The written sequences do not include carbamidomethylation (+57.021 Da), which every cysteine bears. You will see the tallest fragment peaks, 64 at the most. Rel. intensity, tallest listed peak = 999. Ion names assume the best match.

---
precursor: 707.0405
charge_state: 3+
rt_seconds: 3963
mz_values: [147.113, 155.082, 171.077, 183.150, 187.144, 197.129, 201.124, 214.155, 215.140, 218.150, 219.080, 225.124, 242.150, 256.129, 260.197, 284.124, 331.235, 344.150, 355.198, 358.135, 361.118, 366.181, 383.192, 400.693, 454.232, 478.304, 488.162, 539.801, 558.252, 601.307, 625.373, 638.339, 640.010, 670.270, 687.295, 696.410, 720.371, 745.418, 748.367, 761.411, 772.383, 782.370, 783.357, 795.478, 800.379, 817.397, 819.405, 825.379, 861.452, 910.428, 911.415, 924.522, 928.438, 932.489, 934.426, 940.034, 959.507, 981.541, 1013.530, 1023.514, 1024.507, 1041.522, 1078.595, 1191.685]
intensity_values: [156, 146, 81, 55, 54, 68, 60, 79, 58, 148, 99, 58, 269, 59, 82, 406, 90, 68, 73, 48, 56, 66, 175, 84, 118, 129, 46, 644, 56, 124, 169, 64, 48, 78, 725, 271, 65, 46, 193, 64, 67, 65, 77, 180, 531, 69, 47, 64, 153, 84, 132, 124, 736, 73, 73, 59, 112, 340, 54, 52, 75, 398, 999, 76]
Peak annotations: y1+ = 147.113 | y2+ = 218.150 | y3+ = 331.235 | y4+ = 478.304 | y5+ = 625.373 | y6+ = 696.410 | y7+ = 795.478 | y8+ = 924.522 | y9+ = 981.541 | y10+ = 1078.595 | y10++ = 539.801 | y11+ = 1191.685 | b5+ = 558.252 | b6+ = 687.295 | b6++ = 344.150 | b7+ = 800.379 | b7++ = 400.693 | b8+ = 928.438 | b9+ = 1041.522 | y2-NH3+ = 201.124 | b6-NH3+ = 670.270 | b7-H2O+ = 782.370 | b7-NH3+ = 783.357 | b8-H2O+ = 910.428 | b8-NH3+ = 911.415 | b9-H2O+ = 1023.514 | a7+ = 772.383 | a9+ = 1013.530 | int PG = 155.082 | int IQ-CO = 214.155 | int IQ = 242.150 | int PGE = 284.124 | int AFF = 366.181 | int PGEV = 383.192 | int PGEVA = 454.232 | int DENE = 488.162 | int PGEVAF = 601.307
Assignment: KADENEIQLPGEVAFFIAK
Probability: 99%
Modified residues: none | Elemental formula: C97H151N23O30 | Mass error: -0.0 ppm | Share of listed intensity explained: 80% | Bonds covered: 14 of 18 | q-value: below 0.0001 | From protein: Chromosomal replication initiator protein DnaA (dnaA, Q7NAD3) | Protein's organism: Photorhabdus laumondii | Neutral mass: 2118.100 Da | Order not fixed by the main ion series: K1-N5

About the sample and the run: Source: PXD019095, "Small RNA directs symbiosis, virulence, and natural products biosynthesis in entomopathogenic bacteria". Sample organism: Photorhabdus laumondii. For digestion, trypsin was used. Data were collected on Q Exactive.